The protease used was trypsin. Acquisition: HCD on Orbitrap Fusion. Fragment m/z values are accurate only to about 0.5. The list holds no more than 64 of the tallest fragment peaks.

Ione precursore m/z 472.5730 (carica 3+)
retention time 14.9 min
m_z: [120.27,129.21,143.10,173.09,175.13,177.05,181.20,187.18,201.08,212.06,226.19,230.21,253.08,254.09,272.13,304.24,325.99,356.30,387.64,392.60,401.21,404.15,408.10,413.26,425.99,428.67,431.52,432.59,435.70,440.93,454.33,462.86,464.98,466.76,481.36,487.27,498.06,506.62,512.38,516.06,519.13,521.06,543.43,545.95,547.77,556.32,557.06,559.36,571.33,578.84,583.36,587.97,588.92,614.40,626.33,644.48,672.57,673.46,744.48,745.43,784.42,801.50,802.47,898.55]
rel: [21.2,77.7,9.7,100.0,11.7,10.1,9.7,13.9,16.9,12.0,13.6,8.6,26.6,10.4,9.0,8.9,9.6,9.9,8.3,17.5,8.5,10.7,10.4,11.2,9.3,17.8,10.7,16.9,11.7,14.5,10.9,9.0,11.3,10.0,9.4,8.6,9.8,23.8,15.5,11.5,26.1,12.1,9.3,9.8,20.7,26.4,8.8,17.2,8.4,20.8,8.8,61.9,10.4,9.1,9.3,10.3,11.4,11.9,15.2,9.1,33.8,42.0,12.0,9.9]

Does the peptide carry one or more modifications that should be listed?
Yes, record carbamidomethylation on C10.

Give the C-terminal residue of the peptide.
Arginine, written R.

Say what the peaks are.
- 175.13: y(1)
- 272.13: y(2)
- 744.48: y(6)
- 801.50: y(7)
- 401.21: y(7)^2+
- 559.36: y(10)^2+
- 587.97: y(11)^2+
- 644.48: y(12)^2+
- 129.21: b(2)
- 672.57: b(8)
- 784.42: y(7)-NH3
- 487.27: y(4) or b(6)
- 516.06: y(9)^2+ or b(11)^2+
- 745.43: y(6) isotope
- 802.47: y(7) isotope

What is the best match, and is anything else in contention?
AGLGSTKGPC(cam)TNPR
How sure: confident

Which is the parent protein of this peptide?
Alpha/beta hydrolase domain-containing protein (BK022_10605, A0A1S1P5Z6), residues 445 to 458; it is shared, with other genes numbering 2.